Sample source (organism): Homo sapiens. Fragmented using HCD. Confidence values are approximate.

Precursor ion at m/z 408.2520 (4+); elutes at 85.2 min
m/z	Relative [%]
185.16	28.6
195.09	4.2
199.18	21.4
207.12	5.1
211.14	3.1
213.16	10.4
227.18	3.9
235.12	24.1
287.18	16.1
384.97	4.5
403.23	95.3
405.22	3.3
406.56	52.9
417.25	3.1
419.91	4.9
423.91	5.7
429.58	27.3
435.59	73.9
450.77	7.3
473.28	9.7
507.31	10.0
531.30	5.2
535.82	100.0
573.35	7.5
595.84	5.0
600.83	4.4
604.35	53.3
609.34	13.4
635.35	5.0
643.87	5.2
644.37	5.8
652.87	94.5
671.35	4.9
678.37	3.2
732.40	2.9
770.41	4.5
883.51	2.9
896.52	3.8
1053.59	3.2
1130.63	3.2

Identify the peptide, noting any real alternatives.
1) VLIPHGIIVDRIER | 99%

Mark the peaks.
a2+	185.16
int HG	195.09
int LI-CO	199.18
int PH-CO	207.12
int IP	211.14
b2+	213.16
int LI	227.18
int PH	235.12
y4++	287.18
y10+++	403.23
int IPHG	405.22
y3+	417.25
y11+++	435.59
y7++	450.77
y12+++	473.28
y8++	507.31
y9++	535.82
y4+	573.35
y10-NH3++	595.84
y10++	604.35
y11-H2O++	643.87
y11-NH3++	644.37
y11++	652.87
y5-NH3+	671.35
y6-NH3+	770.41
y7-NH3+	883.51

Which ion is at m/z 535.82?
It is y9++ at m/z 535.82: the last 9 residues (GIIVDRIER), charge 2+.

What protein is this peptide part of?
Phosphoribosyltransferase domain-containing protein 1 (PRTFDC1, Q9NRG1), residues 42 to 55.

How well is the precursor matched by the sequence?
Taking 408.2504 as the calculated m/z, the error equals +3.8 ppm.